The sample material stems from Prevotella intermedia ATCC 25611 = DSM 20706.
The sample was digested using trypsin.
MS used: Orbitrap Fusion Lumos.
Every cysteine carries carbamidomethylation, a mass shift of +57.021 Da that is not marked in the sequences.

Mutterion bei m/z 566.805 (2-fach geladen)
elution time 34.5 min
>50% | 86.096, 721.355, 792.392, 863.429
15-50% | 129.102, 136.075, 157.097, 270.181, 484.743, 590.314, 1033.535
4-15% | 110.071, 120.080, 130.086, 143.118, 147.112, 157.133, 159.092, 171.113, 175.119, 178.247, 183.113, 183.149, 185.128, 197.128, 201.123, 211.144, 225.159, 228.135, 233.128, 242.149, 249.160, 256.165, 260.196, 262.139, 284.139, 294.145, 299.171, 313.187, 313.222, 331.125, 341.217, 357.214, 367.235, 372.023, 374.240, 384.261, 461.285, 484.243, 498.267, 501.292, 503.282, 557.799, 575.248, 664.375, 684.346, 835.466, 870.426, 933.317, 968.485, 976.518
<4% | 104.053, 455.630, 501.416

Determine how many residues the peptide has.
11 residues long.

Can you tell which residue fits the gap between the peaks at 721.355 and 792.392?
gap=71.037; residue=alanine (A); residue mass=71.037

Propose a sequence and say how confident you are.
VGLAAMSENIK
Confidence in the match: 0.99

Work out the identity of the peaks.
* 86.096 = immonium L/I
* 104.053 = immonium M
* 129.102 = a2
* 130.086 = y1-NH3
* 143.118 = GL-CO internal
* 147.112 = y1
* 157.097 = b2
* 157.133 = LA-CO internal
* 171.113 = GL internal
* 185.128 = LA internal
* 228.135 = NI internal
* 242.149 = GLA internal
* 256.165 = LAA internal
* 260.196 = y2
* 270.181 = b3
* 313.187 = GLAA internal
* 313.222 = a4
* 331.125 = SEN internal
* 341.217 = b4
* 357.214 = y3-NH3
* 374.240 = y3
* 503.282 = y4
* 557.799 = prec-H2O^2
* 590.314 = y5
* 721.355 = y6
* 792.392 = y7
* 863.429 = y8
* 968.485 = b10-H2O
* 976.518 = y9
* 1033.535 = y10

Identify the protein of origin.
Secretion protein (CTM53_06745, A0AAJ3RT95), residues 69 to 79.

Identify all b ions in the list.
b2, b3 and b4.